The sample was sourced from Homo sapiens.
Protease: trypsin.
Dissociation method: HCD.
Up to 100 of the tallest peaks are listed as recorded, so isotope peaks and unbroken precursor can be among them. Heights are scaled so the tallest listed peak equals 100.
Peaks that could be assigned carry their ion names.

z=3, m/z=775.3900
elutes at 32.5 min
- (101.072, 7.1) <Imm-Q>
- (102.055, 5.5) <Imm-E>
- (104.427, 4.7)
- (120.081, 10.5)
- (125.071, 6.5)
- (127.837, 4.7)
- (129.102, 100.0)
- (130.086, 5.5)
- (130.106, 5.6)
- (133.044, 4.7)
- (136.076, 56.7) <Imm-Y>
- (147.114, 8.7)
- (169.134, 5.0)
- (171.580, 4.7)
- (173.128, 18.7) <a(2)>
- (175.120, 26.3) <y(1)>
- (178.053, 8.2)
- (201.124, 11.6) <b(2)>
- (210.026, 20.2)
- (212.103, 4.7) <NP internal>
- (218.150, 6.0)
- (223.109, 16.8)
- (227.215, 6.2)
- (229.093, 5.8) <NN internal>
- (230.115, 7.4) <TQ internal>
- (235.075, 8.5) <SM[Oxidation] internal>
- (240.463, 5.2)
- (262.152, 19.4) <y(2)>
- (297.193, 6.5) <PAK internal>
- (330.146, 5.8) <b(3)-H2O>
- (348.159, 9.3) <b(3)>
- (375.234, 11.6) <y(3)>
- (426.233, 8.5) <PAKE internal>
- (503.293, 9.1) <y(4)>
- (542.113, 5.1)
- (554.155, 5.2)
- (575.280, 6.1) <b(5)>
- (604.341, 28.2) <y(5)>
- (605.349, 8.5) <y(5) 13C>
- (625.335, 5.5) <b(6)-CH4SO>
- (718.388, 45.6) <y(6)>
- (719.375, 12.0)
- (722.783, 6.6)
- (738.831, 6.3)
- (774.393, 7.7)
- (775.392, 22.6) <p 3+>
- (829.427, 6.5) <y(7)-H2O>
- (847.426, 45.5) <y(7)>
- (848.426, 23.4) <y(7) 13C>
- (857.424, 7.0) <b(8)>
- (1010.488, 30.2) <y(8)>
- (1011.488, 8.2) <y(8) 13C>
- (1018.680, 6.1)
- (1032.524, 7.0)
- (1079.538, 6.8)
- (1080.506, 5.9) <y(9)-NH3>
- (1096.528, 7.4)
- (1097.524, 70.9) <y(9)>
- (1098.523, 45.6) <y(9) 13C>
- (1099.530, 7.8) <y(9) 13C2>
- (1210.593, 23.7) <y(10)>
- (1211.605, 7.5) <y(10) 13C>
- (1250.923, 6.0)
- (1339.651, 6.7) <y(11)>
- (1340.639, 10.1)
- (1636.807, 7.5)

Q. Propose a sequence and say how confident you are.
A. ISM[Oxidation]INNPAKEISYENTQISR, 99%

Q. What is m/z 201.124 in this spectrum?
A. Ion: b(2). m/z: 201.124. Corresponds to the first 2 residues (IS), charge 1+.

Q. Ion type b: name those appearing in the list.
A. b2, b3, b5 and b8.

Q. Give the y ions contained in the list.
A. y1, y2, y3, y4, y5, y6, y7, y8, y9, y10 and y11.